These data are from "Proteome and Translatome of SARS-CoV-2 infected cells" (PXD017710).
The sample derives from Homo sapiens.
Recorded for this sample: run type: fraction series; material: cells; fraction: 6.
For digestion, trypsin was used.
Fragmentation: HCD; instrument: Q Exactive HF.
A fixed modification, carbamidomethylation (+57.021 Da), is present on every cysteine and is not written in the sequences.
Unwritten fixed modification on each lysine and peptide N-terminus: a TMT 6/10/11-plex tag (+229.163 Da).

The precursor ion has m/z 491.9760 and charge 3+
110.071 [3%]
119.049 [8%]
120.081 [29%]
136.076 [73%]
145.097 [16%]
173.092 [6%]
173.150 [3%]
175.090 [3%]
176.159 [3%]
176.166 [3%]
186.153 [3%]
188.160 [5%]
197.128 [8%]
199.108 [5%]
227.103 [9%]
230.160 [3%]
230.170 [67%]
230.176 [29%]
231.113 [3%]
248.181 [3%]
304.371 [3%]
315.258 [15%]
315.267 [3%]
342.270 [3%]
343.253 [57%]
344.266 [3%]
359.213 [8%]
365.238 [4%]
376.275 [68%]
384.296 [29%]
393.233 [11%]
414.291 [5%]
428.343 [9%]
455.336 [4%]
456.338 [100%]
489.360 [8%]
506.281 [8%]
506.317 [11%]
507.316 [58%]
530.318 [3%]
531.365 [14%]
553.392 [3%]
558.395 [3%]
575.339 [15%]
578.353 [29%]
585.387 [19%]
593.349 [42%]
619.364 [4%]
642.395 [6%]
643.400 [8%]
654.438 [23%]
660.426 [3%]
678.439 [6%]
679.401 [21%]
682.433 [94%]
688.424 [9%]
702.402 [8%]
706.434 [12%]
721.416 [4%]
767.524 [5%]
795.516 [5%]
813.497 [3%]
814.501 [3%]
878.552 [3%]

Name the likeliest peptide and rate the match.
* IIPEITAMK [99%]

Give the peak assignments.
145.097 → internal TA-28
173.092 → internal TA
199.108 → internal PE-28
227.103 → internal PE
230.170 → tag ion
315.258 → a1
343.253 → b1
376.275 → y1
428.343 → a2
456.338 → b2
507.316 → y2
553.392 → b3
578.353 → y3
654.438 → a4
679.401 → y4
682.433 → b4
767.524 → a5
795.516 → b5
878.552 → b6-18

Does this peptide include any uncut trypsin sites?
There are none.